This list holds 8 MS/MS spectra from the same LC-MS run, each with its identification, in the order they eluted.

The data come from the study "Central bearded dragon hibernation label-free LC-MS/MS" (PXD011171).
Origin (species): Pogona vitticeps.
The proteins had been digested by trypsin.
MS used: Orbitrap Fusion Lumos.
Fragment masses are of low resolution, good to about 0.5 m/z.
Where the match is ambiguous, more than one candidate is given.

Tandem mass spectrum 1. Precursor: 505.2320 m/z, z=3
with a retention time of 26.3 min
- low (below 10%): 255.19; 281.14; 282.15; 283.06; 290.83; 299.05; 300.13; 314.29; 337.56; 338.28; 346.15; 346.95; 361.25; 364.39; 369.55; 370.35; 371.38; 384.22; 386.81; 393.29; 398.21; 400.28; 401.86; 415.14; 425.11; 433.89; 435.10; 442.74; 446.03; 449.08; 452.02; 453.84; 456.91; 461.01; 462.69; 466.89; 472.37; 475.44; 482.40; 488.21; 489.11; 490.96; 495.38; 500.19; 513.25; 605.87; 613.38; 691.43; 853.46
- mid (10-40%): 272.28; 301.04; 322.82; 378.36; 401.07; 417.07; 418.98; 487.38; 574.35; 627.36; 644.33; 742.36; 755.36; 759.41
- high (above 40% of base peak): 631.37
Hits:
1) M(ox)LHDNQQGSSQPR (secure, 99%)
Elemental formula: C59H96N22O23S
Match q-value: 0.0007
Peak labels:
631.37 y6
378.36 b6²⁺
487.38 y4
574.35 y5
755.36 b6
759.41 y7
272.28 y2
627.36 b5 or y11²⁺
742.36 y7-NH3
400.28 y3
255.19 y2-NH3
513.25 b4
488.21 y4 M+1
398.21 b3

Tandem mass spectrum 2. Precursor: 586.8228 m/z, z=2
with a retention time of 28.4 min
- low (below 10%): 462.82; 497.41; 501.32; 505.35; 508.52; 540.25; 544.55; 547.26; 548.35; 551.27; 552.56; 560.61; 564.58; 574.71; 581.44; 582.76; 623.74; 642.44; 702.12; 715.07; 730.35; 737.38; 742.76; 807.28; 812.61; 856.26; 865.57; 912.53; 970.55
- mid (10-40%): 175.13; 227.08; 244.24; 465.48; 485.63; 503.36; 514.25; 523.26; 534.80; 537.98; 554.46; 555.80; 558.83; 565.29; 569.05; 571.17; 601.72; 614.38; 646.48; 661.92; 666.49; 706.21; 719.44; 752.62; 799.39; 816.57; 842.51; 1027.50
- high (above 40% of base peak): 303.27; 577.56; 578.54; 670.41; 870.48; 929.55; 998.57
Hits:
1) SRPLTDAEKR (secure, 99%)
Elemental formula: C48H85N17O17
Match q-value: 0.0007
Peak labels:
929.55 y8
870.48 b8
998.57 b9
670.41 b6
303.27 y2
577.56 prec-H2O²⁺
503.36 y4
244.24 b2
175.13 y1
227.08 b2-NH3
465.48 y8²⁺
842.51 a8
719.44 y6
970.55 a9
912.53 y8-NH3
642.44 a6

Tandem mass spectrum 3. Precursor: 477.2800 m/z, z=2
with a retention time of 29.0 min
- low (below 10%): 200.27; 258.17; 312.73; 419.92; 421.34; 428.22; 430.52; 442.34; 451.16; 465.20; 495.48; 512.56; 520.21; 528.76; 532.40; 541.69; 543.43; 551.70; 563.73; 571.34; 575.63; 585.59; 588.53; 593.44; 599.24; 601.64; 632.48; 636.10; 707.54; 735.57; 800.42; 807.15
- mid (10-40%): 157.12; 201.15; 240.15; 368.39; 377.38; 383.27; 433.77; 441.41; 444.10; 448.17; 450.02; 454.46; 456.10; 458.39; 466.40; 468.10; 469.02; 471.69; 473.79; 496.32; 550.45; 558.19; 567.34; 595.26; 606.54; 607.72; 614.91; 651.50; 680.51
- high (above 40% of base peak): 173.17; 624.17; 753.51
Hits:
1) SIEKIHAR (secure, 99%)
Elemental formula: C41H72N14O12
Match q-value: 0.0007
Peak labels:
753.51 y6
173.17 a2
496.32 y4
377.38 y6²⁺
368.39 y6-H2O²⁺
383.27 y3
433.77 y7²⁺
201.15 b2
458.39 b4
157.12 y1-H2O
543.43 a5
571.34 b5
312.73 y5²⁺
735.57 y6-H2O

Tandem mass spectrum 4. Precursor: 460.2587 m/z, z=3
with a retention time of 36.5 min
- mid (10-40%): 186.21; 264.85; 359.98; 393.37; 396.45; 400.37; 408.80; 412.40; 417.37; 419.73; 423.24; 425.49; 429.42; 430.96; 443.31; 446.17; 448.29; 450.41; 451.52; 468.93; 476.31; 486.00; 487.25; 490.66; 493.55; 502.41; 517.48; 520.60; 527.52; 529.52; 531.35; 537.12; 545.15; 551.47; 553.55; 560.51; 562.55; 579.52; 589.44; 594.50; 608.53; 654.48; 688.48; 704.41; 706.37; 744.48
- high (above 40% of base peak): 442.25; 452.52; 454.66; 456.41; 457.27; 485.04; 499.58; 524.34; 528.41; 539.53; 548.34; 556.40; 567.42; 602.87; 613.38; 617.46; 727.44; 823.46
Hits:
1) ASRAAVGNKMFVK (secure, 99%)
Elemental formula: C60H103N19O16S
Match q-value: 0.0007
Peak labels:
457.27 b5
524.34 y4
567.42 b11²⁺
556.40 b6
727.44 b8
613.38 b7
823.46 y7
654.48 y12²⁺
393.37 y3
412.40 y7²⁺

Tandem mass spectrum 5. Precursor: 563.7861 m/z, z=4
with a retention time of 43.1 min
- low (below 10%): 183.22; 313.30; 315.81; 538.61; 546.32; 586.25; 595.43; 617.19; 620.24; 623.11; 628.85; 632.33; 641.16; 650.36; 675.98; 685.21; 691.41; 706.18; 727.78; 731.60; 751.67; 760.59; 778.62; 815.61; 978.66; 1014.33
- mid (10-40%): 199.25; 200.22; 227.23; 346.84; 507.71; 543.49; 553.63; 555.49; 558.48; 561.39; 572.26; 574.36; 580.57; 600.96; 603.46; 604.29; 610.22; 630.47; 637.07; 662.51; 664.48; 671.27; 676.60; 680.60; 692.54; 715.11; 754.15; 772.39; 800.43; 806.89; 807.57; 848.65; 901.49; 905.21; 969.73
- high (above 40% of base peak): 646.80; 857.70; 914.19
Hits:
1) ILAQITGTEHMKEPEPDNTK (probable, 90%)
Elemental formula: C96H158N26O34S
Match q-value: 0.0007
Peak labels:
914.19 y16²⁺
857.70 y15²⁺
199.25 a2
574.36 y5
800.43 y7
227.23 b2
806.89 y14²⁺
662.51 b12²⁺
572.26 y15³⁺
778.62 y13²⁺
727.78 y12²⁺

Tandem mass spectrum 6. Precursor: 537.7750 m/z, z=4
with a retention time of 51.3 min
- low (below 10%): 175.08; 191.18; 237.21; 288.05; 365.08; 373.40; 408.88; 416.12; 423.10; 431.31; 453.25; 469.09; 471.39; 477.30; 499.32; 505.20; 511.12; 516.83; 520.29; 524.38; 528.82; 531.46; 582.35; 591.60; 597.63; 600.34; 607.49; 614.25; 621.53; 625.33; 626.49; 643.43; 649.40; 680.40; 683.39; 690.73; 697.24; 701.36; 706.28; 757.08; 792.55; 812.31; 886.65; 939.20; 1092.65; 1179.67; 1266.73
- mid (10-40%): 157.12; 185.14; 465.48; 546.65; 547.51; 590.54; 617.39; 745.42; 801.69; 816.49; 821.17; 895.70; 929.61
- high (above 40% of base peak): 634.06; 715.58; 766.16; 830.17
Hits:
1) ALSSMGATYSSYLAKADQKR (secure, 99%)
Elemental formula: C92H150N26O31S
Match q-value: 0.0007
Peak labels:
830.17 y15²⁺
634.06 y11²⁺
766.16 y13²⁺
715.58 y12²⁺
590.54 y10²⁺
895.70 y16²⁺
157.12 y1-H2O or a2
821.17 y15-H2O²⁺
801.69 y14²⁺
816.49 y7
617.39 y5
745.42 y6
185.14 b2
546.65 y9²⁺
929.61 y8
465.48 y8²⁺
175.08 y1
1266.73 y11
431.31 y3
408.88 y7²⁺
701.36 b8-H2O
939.20 y17²⁺
1092.65 y9
1179.67 y10
373.40 y6²⁺

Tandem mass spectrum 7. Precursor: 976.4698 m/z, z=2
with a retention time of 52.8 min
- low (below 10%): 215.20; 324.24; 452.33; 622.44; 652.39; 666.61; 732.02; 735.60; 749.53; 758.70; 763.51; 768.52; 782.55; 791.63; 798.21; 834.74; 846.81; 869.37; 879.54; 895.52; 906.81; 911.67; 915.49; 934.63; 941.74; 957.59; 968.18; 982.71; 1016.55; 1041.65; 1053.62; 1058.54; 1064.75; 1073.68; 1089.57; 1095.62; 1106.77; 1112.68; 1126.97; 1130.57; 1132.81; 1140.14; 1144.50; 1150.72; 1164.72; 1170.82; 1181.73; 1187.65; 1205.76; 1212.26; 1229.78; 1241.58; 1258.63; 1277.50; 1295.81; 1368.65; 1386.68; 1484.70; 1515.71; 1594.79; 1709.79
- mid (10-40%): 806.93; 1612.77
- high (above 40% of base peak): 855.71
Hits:
1) ELPPEQAEYC(cam)ISRMTK (secure, 99%)
Elemental formula: C83H134N22O28S2
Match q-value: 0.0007
Peak labels:
855.71 y14²⁺
1612.77 y13
806.93 y13²⁺
1258.63 y10
846.81 y14-H2O²⁺ or y14-NH3²⁺
1386.68 y11
1058.54 y8
1187.65 y9
1709.79 y14
1515.71 y12
895.52 y7
1368.65 y11-H2O
1241.58 y10-NH3
215.20 a2
622.44 y5
1041.65 y8-NH3
1594.79 y13-H2O

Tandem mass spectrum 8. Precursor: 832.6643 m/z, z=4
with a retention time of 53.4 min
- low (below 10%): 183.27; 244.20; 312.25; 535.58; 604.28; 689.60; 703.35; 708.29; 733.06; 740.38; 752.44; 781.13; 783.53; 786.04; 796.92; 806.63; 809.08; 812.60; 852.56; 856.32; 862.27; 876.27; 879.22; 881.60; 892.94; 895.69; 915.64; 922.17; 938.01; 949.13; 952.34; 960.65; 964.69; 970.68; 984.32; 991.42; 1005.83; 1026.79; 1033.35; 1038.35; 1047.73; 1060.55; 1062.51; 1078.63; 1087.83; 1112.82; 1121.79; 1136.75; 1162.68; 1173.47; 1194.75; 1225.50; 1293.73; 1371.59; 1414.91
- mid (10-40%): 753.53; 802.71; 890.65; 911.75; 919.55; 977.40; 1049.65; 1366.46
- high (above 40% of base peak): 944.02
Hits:
1) TSPITPPMDYEEESFPESKLPAKPVSPEPK (secure, 99%)
Elemental formula: C150H231N33O50S
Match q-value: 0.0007
Peak labels:
802.71 y15²⁺
1049.65 y10
977.40 y26³⁺
1366.46 y24²⁺
753.53 y7
919.55 y17²⁺
911.75 b16²⁺
876.27 y16²⁺
984.32 y18²⁺
881.60 y8
1194.75 y21²⁺
1162.68 y11
689.60 y13²⁺
244.20 y2
1414.91 y25²⁺